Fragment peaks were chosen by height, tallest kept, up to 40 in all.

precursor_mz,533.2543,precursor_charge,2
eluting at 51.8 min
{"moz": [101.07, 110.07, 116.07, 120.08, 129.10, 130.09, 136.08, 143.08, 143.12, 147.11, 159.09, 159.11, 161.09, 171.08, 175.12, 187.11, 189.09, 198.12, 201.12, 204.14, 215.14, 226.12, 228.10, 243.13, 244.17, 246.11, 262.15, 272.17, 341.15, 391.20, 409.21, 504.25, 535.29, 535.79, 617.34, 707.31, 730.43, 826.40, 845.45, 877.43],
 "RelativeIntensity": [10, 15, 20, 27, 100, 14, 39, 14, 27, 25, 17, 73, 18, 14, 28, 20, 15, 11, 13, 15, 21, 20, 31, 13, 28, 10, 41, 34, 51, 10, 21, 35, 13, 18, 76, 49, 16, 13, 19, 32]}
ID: STGIGSWDSR [high, 99%]
Mods: none
Elemental formula: C44H68N14O17
Precursor error: +5.0 ppm
Share of listed intensity explained: 24%
Bond coverage: 5 of 9
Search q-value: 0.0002
From protein: Mitochondrial 54S ribosomal protein YmL27 (MRPL27, Q5AHY8)
Location: 58-67
Organism: Candida albicans
Precursor neutral mass: 1064.494 Da
Residues whose order the peaks leave open: S1-T2, G5-D8
Peak annotations:
y6: 707.31
y2: 262.15
y8: 877.43
b3-18: 228.10
y1: 175.12
a2: 161.09
imm W: 159.09
b2: 189.09
b2-18: 171.08
b3: 246.11

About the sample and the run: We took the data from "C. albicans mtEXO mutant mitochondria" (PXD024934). Taxonomy: Candida albicans. Sample conditions: material: isolated mitochondria; extract: FASP trypsin digest. Digestion: trypsin. Instrument: LTQ Orbitrap Elite (fragmentation by HCD).